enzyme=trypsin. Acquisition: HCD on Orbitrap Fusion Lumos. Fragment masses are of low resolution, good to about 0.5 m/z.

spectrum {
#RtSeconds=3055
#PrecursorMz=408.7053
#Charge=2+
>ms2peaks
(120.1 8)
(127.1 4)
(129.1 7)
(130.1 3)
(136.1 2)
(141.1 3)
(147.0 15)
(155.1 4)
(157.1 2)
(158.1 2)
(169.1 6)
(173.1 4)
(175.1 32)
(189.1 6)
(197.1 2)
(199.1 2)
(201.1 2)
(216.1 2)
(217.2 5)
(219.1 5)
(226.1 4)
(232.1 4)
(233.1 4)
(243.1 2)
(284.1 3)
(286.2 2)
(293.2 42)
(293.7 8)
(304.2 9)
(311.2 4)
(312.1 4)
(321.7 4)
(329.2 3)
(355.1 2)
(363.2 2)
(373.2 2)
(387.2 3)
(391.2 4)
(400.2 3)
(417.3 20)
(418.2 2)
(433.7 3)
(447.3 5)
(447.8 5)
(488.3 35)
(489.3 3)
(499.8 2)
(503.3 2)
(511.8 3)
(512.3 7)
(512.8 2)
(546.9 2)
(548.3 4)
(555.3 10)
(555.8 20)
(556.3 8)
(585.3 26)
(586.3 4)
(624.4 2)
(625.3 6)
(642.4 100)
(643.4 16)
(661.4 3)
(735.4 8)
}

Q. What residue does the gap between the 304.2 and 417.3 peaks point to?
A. The separation is 113.1, consistent with leucine or isoleucine (L/I) at residue mass 113.1.

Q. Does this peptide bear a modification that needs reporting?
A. The answer is yes: carbamylation on the N-terminus.

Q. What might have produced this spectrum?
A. [Carbamyl]-MGPAIER, 0.90

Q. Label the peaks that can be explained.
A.
* 642.4 = y6
* 293.2 = y5²⁺
* 488.3 = y4
* 175.1 = y1 or b1
* 585.3 = y5
* 417.3 = y3
* 643.4 = y6 iso1
* 147.0 = a1
* 304.2 = y2
* 586.3 = y5 iso1
* 311.2 = b3-H2O
* 232.1 = b2
* 489.3 = y4 iso1
* 329.2 = b3
* 158.1 = y1-NH3
* 286.2 = y2-H2O
* 418.2 = y3 iso1

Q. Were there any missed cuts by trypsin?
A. It has none.

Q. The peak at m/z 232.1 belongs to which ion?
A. m/z 232.1 represents b2, namely the first 2 residues (MG), charge 1+.

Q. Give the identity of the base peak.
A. Ion y6 is the peak at m/z 642.4: the last 6 residues (GPAIER), charge 1+.

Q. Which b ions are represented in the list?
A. b2 and b3.